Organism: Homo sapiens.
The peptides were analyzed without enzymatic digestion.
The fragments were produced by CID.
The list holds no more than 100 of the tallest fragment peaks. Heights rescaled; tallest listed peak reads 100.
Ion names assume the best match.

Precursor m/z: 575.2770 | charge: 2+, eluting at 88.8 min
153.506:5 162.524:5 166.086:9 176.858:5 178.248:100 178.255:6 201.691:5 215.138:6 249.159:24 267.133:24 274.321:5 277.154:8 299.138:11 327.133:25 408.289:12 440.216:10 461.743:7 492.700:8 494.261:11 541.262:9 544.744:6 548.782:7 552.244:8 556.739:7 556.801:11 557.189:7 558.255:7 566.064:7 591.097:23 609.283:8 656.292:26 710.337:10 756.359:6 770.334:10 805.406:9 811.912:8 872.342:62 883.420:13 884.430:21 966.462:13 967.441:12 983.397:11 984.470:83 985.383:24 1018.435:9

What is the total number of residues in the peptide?
Number of residues: 9.

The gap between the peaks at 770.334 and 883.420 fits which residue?
The gap equals 113.086 and corresponds to leucine or isoleucine (L/I), which has a residue mass of 113.084.

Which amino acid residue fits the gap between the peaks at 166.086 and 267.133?
Observed 101.047, residue mass 101.048, matched to threonine (T).

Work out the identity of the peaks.
166.086 y1, 267.133 y2, 494.261 y4, 609.283 y5, 710.337 y6, 327.133 b2, 440.216 b3, 541.262 b4, 656.292 b5, 770.334 b6, 883.420 b7, 984.470 b8, 805.406 y7-H2O, 966.462 b8-H2O, 967.441 b8-NH3, 299.138 a2, 215.138 internal LT, 249.159 internal YL-CO, 277.154 internal YL

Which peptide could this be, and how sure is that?
YYLTDNLTF
Confidence: 99%

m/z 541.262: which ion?
For m/z 541.262, the assignment is b4: the first 4 residues (YYLT), charge 1+.

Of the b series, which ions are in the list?
b2, b3, b4, b5, b6, b7 and b8.

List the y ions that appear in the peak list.
y1, y2, y4, y5 and y6.

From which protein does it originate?
1-phosphatidylinositol 4,5-bisphosphate phosphodiesterase gamma-2 (PLCG2, P16885), residues 599 to 607.